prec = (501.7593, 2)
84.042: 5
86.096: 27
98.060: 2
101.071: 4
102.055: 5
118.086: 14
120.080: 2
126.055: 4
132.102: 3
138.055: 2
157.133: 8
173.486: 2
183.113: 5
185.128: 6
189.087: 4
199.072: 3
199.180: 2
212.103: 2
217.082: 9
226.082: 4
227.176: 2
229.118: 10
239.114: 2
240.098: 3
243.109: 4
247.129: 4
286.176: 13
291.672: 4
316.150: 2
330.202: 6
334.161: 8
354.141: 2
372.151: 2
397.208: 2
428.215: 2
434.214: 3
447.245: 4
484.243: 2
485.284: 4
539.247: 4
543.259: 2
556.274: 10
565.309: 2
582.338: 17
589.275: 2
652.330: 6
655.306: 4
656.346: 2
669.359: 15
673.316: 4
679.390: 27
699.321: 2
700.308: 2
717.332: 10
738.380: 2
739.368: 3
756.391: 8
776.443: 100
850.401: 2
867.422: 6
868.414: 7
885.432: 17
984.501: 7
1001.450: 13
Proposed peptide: ALENQISEV
Posterior probability: 80%
Runners-up: QQEGLLSEV (10%); PTAASQISEV (5%)
Ion assignments (first sequence): 86.096: immonium L/I | 101.071: immonium Q | 102.055: immonium E | 118.086: y1 | 157.133: a2 | 185.128: b2 | 229.118: y2-18 | 247.129: y2 | 286.176: a3 | 316.150: y3-18 | 334.161: y3 | 354.141: ENQ-18 internal | 372.151: ENQ internal | 428.215: b4 | 447.245: y4 | 539.247: b5-17 | 556.274: b5 | 652.330: b6-17 | 669.359: b6 | 738.380: b7-18 | 739.368: b7-17 | 756.391: b7 | 867.422: b8-18 | 885.432: b8

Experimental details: This one is from Homo sapiens. Experimental condition: run type: fraction series; strain: SK-N-MC expressing HLA-A*02:01; material: cells; health: Ewing sarcoma; treatment: untreated; extract: HLA class I peptides (bb7.2 immunoprecipitation); fraction: 6. No protease was used to prepare these peptides. The mass spectrometer was Orbitrap Fusion.